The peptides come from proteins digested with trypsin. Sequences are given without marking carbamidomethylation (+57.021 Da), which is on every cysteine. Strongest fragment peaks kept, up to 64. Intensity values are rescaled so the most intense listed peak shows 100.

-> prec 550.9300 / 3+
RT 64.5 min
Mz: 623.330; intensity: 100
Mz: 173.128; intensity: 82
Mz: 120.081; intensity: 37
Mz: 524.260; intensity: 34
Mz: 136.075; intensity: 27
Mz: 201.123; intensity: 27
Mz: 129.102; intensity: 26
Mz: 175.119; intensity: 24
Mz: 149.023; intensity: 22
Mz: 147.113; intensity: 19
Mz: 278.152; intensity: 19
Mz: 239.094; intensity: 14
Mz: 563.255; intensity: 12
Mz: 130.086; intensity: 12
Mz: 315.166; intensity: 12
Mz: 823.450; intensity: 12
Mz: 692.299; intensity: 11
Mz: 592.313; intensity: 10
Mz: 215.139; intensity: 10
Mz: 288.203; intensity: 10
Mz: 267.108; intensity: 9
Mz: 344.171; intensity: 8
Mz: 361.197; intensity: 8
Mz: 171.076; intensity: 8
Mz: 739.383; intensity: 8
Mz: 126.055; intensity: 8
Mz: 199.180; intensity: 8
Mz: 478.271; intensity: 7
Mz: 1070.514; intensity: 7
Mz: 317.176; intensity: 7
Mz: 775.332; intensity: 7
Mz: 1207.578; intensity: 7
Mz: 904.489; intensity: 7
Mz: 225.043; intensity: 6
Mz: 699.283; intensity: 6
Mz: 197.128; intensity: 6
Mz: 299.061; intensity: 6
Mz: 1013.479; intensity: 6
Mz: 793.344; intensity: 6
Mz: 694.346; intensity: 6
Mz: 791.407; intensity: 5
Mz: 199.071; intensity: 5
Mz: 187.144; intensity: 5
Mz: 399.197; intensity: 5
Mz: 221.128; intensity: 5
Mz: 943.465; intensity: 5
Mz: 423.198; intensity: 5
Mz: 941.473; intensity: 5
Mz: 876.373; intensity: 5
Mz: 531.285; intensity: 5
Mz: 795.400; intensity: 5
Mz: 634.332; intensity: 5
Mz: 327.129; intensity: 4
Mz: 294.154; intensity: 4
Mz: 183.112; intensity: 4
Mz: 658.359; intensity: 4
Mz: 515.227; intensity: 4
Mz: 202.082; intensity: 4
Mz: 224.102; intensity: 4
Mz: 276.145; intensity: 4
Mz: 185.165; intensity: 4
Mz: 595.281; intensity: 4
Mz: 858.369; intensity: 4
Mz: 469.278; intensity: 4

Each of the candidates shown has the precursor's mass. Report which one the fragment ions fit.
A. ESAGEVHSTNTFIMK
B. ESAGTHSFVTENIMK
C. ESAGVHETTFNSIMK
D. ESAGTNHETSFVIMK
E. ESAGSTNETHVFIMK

Choice C (ESAGVHETTFNSIMK).

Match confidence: 0.99
Ion assignments: imm. F (120.081), y(1)-18 (129.102), y(1)-17 (130.086), y(1) (147.113), b(2)-18 (199.071), y(2) (278.152), internal-GVH (294.154), internal-NSI (315.166), b(4)-18 (327.129), internal-GVHE (423.198), y(4) (478.271), b(6)-18 (563.255), y(5) (592.313), y(10)-18^2+ (595.281), b(7)-18 (692.299), y(6) (739.383), b(8)-18 (793.344), y(8) (941.473), y(9) (1070.514), y(10) (1207.578)